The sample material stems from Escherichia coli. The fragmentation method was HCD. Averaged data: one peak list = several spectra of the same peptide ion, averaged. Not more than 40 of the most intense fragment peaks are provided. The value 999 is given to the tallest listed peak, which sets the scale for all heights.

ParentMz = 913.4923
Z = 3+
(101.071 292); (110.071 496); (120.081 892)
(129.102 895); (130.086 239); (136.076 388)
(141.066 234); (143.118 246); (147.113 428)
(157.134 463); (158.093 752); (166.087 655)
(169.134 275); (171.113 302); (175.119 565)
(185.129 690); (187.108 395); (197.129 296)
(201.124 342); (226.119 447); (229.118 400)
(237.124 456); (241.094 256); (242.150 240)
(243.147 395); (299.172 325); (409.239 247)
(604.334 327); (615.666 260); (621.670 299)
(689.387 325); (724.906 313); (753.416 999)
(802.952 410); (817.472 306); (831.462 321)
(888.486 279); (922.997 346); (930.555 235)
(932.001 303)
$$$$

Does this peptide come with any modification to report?
No, nothing to report.

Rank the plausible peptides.
- LANKPGVHIYNLGAGVGNSVLDVVNAF, 99%

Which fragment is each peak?
753.416	b15++
120.081	Imm-F
185.129	b2
166.087	y1
110.071	Imm-H
157.134	a2
237.124	y2
802.952	b16++
229.118	int(LD)
243.147	int(NK)
187.108	int(SV)
136.076	Imm-Y
922.997	b19-H2O++
201.124	int(LD-CO)
604.334	b11++
689.387	b13++
299.172	b3
831.462	b17++
724.906	b14++
817.472	b8
932.001	b19++
171.113	int(LG)
888.486	b18++
409.239	b8++
143.118	int(LG-CO)
242.150	int(LGA)
930.555	b9